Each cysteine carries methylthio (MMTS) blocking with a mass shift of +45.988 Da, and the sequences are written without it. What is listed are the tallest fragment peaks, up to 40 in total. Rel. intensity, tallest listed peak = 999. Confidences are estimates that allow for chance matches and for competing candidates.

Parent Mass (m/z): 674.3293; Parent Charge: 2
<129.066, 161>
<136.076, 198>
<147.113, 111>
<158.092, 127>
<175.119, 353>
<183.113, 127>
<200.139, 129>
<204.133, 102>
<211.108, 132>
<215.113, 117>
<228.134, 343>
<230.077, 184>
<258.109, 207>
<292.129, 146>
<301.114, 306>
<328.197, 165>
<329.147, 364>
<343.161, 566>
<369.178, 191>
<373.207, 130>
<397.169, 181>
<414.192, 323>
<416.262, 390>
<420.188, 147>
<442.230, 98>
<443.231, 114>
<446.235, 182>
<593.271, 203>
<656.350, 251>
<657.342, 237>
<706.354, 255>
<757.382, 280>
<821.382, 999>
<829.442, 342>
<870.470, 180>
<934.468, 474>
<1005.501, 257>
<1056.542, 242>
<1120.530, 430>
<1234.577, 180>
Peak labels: y1+ at 147.113, a2+ at 200.139, y2+ at 204.133, b2-NH3+ at 211.108, b2+ at 228.134, internal ND at 230.077, internal NDA at 301.114, b3+ at 343.161, b4-NH3+ at 397.169, y4+ at 446.235, y5+ at 593.271, y6+ at 706.354, y7-CH4SO+ at 757.382, y7+ at 821.382, y8-CH4SO+ at 870.470, y8+ at 934.468, y9+ at 1005.501, y10+ at 1120.530, y11+ at 1234.577
What it could be: {"INDAIDLM[Oxidation]NQGK": 0.90}
Formula: C55H94N16O21S
Calculated mass: 1346.6500 Da
Intensity explained: 55%
Protein: All-trans-retinol dehydrogenase [NAD(+)] ADH4 (Adh4, Q64563)
Location: 358-369
Organism: Rattus norvegicus
Neutral mass: 1346.644 Da

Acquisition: The material is from Rattus norvegicus. The sample: strain: BXH6 recombinant inbred; material: liver; genotype: Tuft1 nonsense mutant. Protein cleavage by trypsin. Tandem mass spectra were obtained on Orbitrap Exploris 480 by means of HCD fragmentation.